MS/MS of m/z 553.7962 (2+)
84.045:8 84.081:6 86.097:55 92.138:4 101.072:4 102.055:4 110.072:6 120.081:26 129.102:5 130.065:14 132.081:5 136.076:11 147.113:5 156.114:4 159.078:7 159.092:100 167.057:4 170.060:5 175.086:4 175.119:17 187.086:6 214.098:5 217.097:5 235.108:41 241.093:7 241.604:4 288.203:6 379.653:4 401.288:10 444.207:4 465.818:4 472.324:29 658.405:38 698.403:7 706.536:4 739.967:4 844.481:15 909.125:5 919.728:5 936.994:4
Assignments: {"175.119": "y1", "288.203": "y2", "401.288": "y3", "472.324": "y4", "658.405": "y5", "844.481": "y6", "235.108": "a2", "86.097": "imm(L/I)", "120.081": "imm(F)", "159.092": "imm(W)"}
Best candidate: DFWWALLR
Assignment confidence: 99%
Not ruled out: -
Chemical formula: C56H75N13O11; Mass error: +6.3 ppm; Matched intensity: 67%

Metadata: The proteins were cleaved with trypsin. Fragmentation by HCD.